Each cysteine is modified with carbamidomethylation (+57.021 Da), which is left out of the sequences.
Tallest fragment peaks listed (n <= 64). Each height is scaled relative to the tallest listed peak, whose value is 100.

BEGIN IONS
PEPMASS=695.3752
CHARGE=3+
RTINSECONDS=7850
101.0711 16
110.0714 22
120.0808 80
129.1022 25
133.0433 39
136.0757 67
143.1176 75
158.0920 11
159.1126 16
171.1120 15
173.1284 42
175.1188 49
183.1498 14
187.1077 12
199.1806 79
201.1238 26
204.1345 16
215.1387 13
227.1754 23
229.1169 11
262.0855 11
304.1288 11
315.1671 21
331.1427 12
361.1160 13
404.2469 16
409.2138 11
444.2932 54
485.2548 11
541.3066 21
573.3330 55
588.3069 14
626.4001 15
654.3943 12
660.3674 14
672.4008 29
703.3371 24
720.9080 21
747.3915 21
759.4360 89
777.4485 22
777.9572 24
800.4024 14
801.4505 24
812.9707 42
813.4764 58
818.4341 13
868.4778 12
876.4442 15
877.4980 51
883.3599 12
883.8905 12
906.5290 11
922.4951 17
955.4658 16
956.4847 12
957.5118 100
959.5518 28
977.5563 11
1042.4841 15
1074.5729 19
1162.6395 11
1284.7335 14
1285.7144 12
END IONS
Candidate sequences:
- GICEALRPLDSLSVEGLVR - very strong, 99%
Mods: only the fixed ones | Elemental formula: C89H154N26O29S | Bond coverage: 13 of 18 | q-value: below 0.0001 | Neutral mass: 2083.104 Da
Peaks accounted for: 175.1188 -> y1; 444.2932 -> y4; 573.3330 -> y5; 672.4008 -> y6; 759.4360 -> y7; 959.5518 -> y9; 1074.5729 -> y10; 1284.7335 -> y12; 720.9080 -> y13 2+; 777.4485 -> y14 2+; 812.9707 -> y15 2+; 877.4980 -> y16 2+; 957.5118 -> y17 2+; 171.1120 -> b2; 331.1427 -> b3; 800.4024 -> b7; 158.0920 -> y1-NH3; 654.3943 -> y6-H2O; 868.4778 -> y16-H2O 2+; 747.3915 -> b14-H2O 2+; 143.1176 -> a2; 159.1126 -> internal SV-CO; 173.1284 -> internal SL-CO; 187.1077 -> internal SV; 201.1238 -> internal SL; 229.1169 -> internal LD; 361.1160 -> internal CEA; 133.0433 -> imm C(cam); 777.9572 -> y14 2+ iso1; 813.4764 -> y15 2+ iso1

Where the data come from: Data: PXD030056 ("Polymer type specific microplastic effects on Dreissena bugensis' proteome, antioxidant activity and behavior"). The origin of the sample is Dreissena rostriformis bugensis. Experimental condition: material: digestive gland. Digestion of the proteins employed trypsin. The instrument in this experiment was Q Exactive HF-X.